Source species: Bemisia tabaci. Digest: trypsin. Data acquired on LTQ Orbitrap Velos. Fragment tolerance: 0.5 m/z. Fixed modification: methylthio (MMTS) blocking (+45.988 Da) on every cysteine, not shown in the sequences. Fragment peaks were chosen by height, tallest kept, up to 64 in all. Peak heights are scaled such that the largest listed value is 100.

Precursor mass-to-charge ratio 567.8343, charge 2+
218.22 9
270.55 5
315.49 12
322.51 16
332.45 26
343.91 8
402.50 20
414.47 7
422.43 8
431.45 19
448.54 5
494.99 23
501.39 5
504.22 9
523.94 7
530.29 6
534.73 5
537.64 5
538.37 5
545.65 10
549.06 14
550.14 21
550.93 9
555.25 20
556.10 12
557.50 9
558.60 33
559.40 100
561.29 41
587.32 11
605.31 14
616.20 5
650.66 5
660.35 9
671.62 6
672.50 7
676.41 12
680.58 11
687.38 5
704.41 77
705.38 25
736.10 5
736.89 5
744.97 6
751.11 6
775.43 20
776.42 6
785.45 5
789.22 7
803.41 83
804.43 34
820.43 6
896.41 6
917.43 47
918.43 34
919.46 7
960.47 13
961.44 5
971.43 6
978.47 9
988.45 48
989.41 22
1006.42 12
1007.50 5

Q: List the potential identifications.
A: RIYATVVNAK (prob. 0.99)

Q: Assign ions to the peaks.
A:
  218.22 y2
  402.50 b7^2
  431.45 y4
  494.99 b9^2
  504.22 b4
  530.29 y5
  558.60 p-H2O^2
  587.32 b5-H2O
  605.31 b5
  676.41 a6
  687.38 b6-NH3
  704.41 b6
  705.38 b6+i
  775.43 a7
  785.45 b7-H2O
  803.41 b7
  804.43 b7+i
  917.43 b8
  918.43 b8+i
  960.47 y9-H2O or a9
  971.43 b9-NH3
  978.47 y9
  988.45 b9
  989.41 b9+i

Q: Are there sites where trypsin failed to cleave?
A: 1 (after R1).

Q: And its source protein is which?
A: Fatty acid synthase (BEMITA_LOCUS7657, A0A9P0F5D1), residues 276 to 285 (other genes whose proteins hold it: 1).

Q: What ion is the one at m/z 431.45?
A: m/z 431.45 is labelled y4, which refers to the last 4 residues (VNAK), charge 1+.